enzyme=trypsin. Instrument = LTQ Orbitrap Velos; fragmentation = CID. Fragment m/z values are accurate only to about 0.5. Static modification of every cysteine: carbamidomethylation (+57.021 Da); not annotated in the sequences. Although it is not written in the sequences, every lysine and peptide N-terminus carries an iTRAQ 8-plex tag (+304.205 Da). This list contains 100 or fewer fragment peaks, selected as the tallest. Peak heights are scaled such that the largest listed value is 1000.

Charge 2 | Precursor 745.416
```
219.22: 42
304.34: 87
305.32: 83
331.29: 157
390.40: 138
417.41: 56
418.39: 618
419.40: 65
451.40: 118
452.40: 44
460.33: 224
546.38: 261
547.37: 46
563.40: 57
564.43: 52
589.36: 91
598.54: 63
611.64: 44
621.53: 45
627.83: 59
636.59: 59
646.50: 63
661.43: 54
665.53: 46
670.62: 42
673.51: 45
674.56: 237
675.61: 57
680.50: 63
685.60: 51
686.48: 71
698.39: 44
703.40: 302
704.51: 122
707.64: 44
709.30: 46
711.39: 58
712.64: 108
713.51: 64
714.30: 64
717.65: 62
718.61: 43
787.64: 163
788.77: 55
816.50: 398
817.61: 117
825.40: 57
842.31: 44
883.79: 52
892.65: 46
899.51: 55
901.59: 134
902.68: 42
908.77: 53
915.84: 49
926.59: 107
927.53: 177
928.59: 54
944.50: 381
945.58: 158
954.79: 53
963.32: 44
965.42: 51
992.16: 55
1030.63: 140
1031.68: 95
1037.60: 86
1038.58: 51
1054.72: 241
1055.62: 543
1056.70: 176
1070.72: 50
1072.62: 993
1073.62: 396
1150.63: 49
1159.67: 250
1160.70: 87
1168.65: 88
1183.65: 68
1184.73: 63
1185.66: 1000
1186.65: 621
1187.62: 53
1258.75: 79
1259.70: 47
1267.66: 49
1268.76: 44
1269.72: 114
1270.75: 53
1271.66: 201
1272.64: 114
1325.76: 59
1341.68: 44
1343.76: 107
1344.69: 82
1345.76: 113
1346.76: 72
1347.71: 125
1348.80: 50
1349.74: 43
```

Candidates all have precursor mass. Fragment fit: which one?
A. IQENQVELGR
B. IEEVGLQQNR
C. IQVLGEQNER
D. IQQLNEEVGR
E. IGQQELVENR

Candidate D. b and y ions with a match: 6 for A, 6 for B, 7 for C, 15 for D and 2 for E.

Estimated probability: 99%
Identified fragments: 331.29 (y3), 390.40 (a1), 418.39 (b1), 419.40 (b1+i), 460.33 (y4), 546.38 (b2), 547.37 (b2+i), 589.36 (y5), 646.50 (a3), 674.56 (b3), 675.61 (b3+i), 686.48 (y6-NH3), 703.40 (y6), 704.51 (y6+i), 787.64 (b4), 788.77 (b4+i), 816.50 (y7), 817.61 (y7+i), 901.59 (b5), 902.68 (b5+i), 926.59 (y8-H2O), 927.53 (y8-NH3), 928.59 (y8-NH3+i), 944.50 (y8), 945.58 (y8+i), 1030.63 (b6), 1031.68 (b6+i), 1055.62 (y9-NH3), 1056.70 (y9-NH3+i), 1072.62 (y9), 1073.62 (y9+i), 1159.67 (b7), 1160.70 (b7+i), 1258.75 (b8), 1259.70 (b8+i)